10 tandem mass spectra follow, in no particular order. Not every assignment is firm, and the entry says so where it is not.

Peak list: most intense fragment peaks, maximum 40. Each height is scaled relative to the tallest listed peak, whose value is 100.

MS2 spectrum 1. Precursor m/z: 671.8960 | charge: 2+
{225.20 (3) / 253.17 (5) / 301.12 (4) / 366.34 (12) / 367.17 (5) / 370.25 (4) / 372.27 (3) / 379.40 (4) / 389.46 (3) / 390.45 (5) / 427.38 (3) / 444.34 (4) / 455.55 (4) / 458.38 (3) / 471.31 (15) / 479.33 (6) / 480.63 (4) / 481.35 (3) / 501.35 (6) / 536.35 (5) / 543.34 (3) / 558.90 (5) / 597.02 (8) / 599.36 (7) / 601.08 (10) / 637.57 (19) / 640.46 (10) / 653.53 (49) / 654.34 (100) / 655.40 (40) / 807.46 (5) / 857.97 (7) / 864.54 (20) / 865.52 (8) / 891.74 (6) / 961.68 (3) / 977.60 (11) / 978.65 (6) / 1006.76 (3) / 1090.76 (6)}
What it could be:
1. [+26.0157]-LLILGGANINYR (low, 40%)
2. something unlisted (low, 60%)
Marked peaks:
225.20: a2
253.17: b2
366.34: b3
479.33: b4
536.35: b5
807.46: y7
864.54: y8
865.52: y8 iso1
891.74: b9
977.60: y9
978.65: y9 iso1
1090.76: y10

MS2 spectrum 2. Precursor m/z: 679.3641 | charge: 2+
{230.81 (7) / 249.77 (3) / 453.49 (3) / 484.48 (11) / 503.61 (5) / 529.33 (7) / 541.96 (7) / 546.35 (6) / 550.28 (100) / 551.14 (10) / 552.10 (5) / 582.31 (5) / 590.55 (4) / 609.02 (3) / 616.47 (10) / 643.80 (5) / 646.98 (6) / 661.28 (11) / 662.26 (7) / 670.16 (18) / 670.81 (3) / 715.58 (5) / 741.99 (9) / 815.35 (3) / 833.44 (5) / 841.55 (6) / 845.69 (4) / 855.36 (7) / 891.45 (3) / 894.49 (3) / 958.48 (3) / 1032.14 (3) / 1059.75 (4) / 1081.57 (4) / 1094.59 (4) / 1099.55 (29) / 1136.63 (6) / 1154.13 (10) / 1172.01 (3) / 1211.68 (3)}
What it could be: unidentified

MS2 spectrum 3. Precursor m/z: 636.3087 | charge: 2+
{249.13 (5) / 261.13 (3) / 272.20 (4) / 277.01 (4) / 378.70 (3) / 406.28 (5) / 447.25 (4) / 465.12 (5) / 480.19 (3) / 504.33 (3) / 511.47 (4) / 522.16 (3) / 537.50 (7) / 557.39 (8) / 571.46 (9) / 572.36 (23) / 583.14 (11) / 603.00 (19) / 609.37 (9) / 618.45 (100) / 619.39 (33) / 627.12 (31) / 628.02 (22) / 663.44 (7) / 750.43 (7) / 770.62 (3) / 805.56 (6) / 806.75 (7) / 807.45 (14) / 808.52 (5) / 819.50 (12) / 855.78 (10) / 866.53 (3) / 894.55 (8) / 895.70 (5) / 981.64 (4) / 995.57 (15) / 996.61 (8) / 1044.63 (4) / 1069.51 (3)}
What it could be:
1. [+26.0157]-YSTSGSSGLTTGK (high, 85%)
2. something unlisted (very low, 15%)
Calculated mass: 1270.6041 Da
Share of listed intensity explained: 31%
Taxon: Homo sapiens
Order taken from the database: Y1-S2, S7-L9, T10-K13
Marked peaks:
249.13: a2
406.28: y4
447.25: b4-H2O
465.12: b4
504.33: b5-H2O
522.16: b5
609.37: b6
627.12: prec-H2O(2+)
663.44: y7
750.43: y8
807.45: y9
808.52: y9 iso1
866.53: b9
894.55: y10
895.70: y10 iso1
995.57: y11
996.61: y11 iso1

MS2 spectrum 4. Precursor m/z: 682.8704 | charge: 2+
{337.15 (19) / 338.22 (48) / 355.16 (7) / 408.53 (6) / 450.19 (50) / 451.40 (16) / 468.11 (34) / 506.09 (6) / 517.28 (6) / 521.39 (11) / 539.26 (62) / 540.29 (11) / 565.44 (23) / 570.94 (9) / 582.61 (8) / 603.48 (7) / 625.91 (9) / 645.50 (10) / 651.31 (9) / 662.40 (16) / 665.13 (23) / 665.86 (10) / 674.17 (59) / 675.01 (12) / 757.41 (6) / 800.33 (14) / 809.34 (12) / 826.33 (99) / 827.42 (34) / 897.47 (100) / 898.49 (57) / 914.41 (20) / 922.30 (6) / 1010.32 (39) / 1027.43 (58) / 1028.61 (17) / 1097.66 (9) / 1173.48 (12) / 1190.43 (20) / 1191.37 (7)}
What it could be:
1. [+26.0157]-LGASLAFNNIYR (high, 90%)
Calculated mass: 1363.7248 Da
Share of listed intensity explained: 86%
Taxon: Homo sapiens
Order taken from the database: L1-A3, F7-N8
Marked peaks:
337.15: b4-H2O
338.22: y2
355.16: b4
450.19: b5-H2O
468.11: b5
506.09: y8(2+)
521.39: b6-H2O
539.26: b6
540.29: b6 iso1
565.44: y4
662.40: y5-NH3
674.17: prec-H2O(2+)
800.33: b8
809.34: y6-NH3
826.33: y6
827.42: y6 iso1
897.47: y7
898.49: y7 iso1
914.41: b9
1010.32: y8
1027.43: b10
1028.61: b10 iso1
1097.66: y9
1173.48: b11-NH3
1190.43: b11
1191.37: b11 iso1

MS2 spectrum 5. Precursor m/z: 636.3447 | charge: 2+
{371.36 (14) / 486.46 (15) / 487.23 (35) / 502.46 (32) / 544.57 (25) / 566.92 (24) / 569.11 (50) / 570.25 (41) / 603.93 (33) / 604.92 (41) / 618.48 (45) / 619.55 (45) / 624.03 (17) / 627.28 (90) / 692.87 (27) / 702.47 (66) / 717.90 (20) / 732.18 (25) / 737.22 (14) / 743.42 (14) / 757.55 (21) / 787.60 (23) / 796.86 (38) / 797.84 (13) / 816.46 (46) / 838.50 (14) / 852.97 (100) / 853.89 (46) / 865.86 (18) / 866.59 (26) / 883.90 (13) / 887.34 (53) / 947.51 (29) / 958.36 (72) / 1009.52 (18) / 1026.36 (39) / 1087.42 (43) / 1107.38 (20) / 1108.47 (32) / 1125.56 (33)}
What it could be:
1. ALEAANGE[+14.0157]LE[+14.0157]VK (high, 90%)
Formula: C55H94N14O20
Calculated mass: 1270.6769 Da
Share of listed intensity explained: 31%
Taxon: Homo sapiens
Order taken from the database: A1-L2, G7-E8, L9-E10
Marked peaks:
502.46: y4
544.57: y10(2+)
702.47: y6
816.46: y7
887.34: y8
958.36: y9
1009.52: b10-NH3
1026.36: b10
1087.42: y10
1125.56: b11

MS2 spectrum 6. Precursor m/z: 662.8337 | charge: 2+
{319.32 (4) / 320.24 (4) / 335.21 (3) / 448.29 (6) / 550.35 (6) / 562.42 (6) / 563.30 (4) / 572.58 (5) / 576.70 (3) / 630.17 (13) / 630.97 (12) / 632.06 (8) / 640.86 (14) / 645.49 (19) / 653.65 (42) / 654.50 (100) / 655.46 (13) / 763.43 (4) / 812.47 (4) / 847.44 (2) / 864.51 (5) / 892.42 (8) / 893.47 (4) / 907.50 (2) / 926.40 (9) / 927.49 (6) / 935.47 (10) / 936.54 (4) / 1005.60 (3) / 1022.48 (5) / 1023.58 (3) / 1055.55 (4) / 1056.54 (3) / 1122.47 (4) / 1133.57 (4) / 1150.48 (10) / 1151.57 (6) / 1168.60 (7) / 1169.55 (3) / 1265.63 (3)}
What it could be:
1. RLQ[+0.9840]NSYTASQR (moderate, 75%)
2. RLQN[+0.9840]SYTASQR (very low, 20%)
Taxon: Homo sapiens
Marked peaks (top candidate):
562.42: y5
653.65: prec-H2O(2+)
763.43: b6
812.47: y7
847.44: b7-NH3
864.51: b7
907.50: a8
926.40: y8
927.49: y8 iso1
935.47: b8
936.54: b8 iso1
1005.60: b9-NH3
1022.48: b9
1023.58: b9 iso1
1055.55: y9
1056.54: y9 iso1
1133.57: b10-NH3
1150.48: b10
1168.60: y10
1169.55: y10 iso1

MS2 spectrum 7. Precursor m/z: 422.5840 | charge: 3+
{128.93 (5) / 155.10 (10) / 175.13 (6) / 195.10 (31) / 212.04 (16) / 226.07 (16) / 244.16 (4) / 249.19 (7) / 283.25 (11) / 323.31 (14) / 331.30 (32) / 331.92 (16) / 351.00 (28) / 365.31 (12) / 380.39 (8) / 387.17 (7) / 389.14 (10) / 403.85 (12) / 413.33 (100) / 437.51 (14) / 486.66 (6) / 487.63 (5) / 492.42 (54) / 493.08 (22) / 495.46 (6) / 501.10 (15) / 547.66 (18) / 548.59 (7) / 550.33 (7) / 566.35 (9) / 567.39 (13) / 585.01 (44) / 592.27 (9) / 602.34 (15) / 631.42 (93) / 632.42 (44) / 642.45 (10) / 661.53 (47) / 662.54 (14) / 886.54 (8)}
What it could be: none found

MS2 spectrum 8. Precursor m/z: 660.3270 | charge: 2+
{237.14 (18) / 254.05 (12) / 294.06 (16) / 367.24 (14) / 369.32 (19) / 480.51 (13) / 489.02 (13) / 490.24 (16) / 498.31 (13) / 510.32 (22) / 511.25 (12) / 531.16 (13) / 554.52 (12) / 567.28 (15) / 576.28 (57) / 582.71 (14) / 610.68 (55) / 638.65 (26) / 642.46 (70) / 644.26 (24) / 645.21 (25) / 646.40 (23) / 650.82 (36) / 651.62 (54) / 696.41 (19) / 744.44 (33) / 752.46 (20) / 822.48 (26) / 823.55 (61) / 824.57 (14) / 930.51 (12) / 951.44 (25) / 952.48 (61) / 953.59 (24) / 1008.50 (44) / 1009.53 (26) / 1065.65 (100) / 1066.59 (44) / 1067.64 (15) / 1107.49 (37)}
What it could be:
1. [+26.0157]-VSVGEFVGEGEGK (low, 50%)
2. something unlisted (low, 50%)
Marked peaks:
369.32: b4
498.31: b5
554.52: y11(2+)
576.28: y6
645.21: b6
651.62: prec-H2O(2+)
744.44: b7
822.48: y8
930.51: b9
951.44: y9
1008.50: y10
1009.53: y10 iso1
1107.49: y11

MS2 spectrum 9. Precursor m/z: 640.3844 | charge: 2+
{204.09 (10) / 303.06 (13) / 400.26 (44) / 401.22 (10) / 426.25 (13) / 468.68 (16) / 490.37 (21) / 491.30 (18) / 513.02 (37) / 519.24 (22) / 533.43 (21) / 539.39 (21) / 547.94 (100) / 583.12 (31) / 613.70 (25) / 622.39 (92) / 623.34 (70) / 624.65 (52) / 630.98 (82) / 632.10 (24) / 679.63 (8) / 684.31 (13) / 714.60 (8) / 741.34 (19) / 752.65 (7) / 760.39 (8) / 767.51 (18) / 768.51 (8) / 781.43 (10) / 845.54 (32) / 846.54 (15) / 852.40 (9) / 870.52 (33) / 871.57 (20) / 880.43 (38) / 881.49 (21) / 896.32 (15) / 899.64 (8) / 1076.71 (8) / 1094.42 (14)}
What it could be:
1. [+26.0157]-VGVKEEVLPVGK (moderate, 80%)
2. something unlisted (very low, 20%)
Marked peaks:
204.09: y2
303.06: y3
400.26: y4
401.22: y4 iso1
539.39: b5
630.98: prec-H2O(2+)
741.34: y7
767.51: b7
768.51: b7 iso1
852.40: y8-H2O or a8
870.52: y8
871.57: y8 iso1
880.43: b8
881.49: b8 iso1
1076.71: b10

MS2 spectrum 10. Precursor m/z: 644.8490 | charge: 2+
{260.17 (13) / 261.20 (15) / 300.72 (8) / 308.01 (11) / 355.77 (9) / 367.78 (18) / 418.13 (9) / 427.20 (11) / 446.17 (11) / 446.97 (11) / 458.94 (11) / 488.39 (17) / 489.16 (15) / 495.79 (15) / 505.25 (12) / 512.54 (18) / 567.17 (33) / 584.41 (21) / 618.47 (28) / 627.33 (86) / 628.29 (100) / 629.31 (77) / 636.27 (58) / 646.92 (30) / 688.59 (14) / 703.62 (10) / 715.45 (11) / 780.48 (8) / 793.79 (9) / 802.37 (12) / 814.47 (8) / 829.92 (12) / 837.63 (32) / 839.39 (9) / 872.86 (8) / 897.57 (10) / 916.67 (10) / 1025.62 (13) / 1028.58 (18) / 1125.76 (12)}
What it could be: not identified

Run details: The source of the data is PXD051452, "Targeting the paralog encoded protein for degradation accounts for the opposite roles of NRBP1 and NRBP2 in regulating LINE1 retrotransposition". The biological material was derived from Homo sapiens. Proteolysis was carried out with trypsin. Fragment masses are of low resolution, good to about 0.5 m/z.